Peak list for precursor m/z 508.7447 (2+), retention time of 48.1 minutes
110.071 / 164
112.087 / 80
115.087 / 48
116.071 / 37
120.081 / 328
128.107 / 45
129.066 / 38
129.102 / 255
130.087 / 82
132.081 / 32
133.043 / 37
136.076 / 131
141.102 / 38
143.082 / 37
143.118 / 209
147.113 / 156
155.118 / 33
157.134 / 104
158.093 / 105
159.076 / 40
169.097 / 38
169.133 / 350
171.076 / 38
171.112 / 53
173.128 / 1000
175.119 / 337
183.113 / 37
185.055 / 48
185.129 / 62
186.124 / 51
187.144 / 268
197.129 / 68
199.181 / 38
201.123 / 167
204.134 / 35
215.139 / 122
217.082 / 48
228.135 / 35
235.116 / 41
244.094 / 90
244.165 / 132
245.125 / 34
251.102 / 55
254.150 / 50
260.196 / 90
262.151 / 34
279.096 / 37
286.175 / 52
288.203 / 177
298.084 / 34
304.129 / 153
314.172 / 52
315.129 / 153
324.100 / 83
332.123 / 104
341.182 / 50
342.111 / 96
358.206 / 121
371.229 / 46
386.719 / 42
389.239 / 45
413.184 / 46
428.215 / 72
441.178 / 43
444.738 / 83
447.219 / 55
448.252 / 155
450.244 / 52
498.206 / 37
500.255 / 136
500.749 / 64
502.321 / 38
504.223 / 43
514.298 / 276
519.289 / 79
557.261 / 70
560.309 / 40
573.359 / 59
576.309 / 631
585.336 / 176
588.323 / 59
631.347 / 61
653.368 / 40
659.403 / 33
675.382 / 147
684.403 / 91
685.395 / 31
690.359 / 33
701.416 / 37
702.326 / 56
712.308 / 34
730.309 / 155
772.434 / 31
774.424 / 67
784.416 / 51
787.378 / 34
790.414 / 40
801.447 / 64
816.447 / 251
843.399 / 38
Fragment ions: 576.309: y(6), 175.119: y(1), 448.252: y(4), 675.382: y(7), 158.093: y(1)-NH3, 342.111: b(3), 324.100: b(3)-H2O, 112.087: R-NH3 immonium, 519.289: y(5), 413.184: a(4), 441.178: b(4), 386.719: y(8) 2+, 498.206: b(5), 262.151: y(2), 245.125: y(2)-NH3, 772.434: y(8)
Leading candidate: C[Pyro-carbamidomethyl]TPVGASVSR, more likely than not, 75% or another sequence or form, less likely, 25%

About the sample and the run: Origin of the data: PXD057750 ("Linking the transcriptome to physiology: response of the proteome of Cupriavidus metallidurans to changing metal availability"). Material from Cupriavidus metallidurans CH34 was analysed. Conditions of this sample: medium: Tris-buffered mineral salt medium with sodium gluconate. Cleaved with trypsin. Note that the data were acquired on Orbitrap Exploris 480 with HCD fragmentation.